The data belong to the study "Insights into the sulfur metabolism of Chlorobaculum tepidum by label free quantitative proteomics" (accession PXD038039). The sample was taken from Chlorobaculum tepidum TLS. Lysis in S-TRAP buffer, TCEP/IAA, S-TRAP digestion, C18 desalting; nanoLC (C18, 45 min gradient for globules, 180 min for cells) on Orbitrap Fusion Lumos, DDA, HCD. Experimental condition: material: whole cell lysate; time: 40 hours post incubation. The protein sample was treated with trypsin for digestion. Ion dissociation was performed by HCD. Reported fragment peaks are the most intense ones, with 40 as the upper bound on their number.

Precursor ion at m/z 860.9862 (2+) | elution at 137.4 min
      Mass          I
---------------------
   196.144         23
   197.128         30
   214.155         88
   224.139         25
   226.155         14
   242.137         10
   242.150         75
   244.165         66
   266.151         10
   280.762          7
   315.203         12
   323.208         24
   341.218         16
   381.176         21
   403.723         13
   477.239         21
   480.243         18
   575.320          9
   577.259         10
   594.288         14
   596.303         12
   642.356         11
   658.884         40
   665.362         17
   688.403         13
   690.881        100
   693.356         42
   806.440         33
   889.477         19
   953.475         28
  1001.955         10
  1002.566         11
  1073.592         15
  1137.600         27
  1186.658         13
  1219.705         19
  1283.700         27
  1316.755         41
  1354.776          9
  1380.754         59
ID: QIVPPADVNVIM[+15.9949]IAPK (99%)
Formula: C78H133N19O22S | Monoisotopic mass: 1719.9593 Da | Mass error: -0.9 ppm | Explained intensity: 72% | Source protein: Ketol-acid reductoisomerase (NADP(+)) (ilvC, Q8KER7)
Fragment ions:
y2+ 244.165
y3+ 315.203
y5+ 575.320
y6+ 688.403
y11+ 1186.658
y12+ 1283.700
y12++ 642.356
y13+ 1380.754
y13++ 690.881
b2+ 242.150
b3+ 341.218
y2-H2O+ 226.155
y12-CH4SO+ 1219.705
y13-CH4SO+ 1316.755
y13-CH4SO++ 658.884
b2-H2O+ 224.139
b3-H2O+ 323.208
a2+ 214.155
internal VP 197.128
internal PPA 266.151
internal PPAD 381.176
internal PPADV 480.243
internal PPADVN 594.288
internal PADVNV 596.303